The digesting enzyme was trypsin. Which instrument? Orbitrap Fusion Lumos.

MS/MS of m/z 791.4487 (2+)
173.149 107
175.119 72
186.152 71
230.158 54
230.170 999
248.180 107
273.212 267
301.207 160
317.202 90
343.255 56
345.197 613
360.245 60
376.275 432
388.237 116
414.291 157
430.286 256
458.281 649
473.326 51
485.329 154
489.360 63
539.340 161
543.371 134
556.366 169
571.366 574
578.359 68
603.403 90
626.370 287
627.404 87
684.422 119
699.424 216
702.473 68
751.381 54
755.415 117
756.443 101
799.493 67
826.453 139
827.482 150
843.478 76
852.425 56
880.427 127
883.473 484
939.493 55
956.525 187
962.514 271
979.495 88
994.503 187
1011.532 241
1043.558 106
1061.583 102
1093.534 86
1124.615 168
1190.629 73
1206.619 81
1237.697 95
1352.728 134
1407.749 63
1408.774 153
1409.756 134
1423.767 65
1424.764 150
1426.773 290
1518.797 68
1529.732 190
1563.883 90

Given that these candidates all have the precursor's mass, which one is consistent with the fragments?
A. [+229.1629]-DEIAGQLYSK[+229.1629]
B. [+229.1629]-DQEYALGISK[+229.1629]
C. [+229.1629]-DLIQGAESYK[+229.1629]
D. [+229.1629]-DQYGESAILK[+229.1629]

It is C, [+229.1629]-DLIQGAESYK[+229.1629]. b and y ion matches: 6 for A, 4 for B, 18 for C and 6 for D.

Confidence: firm
Ion assignments: 376.275 (y1); 539.340 (y2); 626.370 (y3); 755.415 (y4); 826.453 (y5); 883.473 (y6); 1011.532 (y7); 1124.615 (y8); 1237.697 (y9); 345.197 (b1); 458.281 (b2); 571.366 (b3); 699.424 (b4); 756.443 (b5); 827.482 (b6); 956.525 (b7); 1043.558 (b8); 1206.619 (b9); 994.503 (y7-NH3); 939.493 (b7-NH3); 317.202 (a1); 430.286 (a2); 543.371 (a3); 799.493 (a6); 230.170 (whole tag)